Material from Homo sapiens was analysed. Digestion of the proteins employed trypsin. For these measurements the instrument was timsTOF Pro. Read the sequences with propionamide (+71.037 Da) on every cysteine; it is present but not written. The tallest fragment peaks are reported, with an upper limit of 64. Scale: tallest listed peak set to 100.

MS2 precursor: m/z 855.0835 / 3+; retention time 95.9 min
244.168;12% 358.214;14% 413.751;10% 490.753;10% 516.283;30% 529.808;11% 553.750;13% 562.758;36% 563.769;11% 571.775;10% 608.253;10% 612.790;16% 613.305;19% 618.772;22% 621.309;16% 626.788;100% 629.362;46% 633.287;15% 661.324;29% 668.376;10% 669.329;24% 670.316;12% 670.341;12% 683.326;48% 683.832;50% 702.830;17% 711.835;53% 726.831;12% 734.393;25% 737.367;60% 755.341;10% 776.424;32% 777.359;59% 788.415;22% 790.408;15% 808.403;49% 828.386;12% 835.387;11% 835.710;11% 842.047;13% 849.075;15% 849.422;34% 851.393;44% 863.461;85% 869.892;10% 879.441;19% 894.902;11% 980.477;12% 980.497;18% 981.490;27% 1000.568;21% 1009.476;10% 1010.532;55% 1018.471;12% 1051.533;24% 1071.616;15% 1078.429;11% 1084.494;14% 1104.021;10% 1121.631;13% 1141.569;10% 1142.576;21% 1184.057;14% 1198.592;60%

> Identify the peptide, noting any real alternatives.
TPGTWN(deam)HITDQIGMFSFTGLNPK
Est. probability: 85%
Alternatives: another sequence or form, probability 15%

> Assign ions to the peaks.
244.168: y2, 358.214: y3, 629.362: y6, 776.424: y7, 863.461: y8, 1010.532: y9, 1141.569: y10, 1198.592: y11, 1104.021: y19^2, 1009.476: b9, 562.758: b10^2, 626.788: b11^2, 683.326: b12^2, 711.835: b13^2, 777.359: b14^2, 1018.471: b18^2, 553.750: b10-H2O^2, 702.830: b13-H2O^2, 849.075: precursor-H2O^3, 849.422: precursor-NH3^3, 683.832: b12^2 13C

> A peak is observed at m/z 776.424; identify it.
The identity of the m/z 776.424 peak is y7: the last 7 residues (FTGLNPK), charge 1+.

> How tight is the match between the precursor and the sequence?
The calculated value is m/z 855.0810, and the resulting error is +2.9 ppm.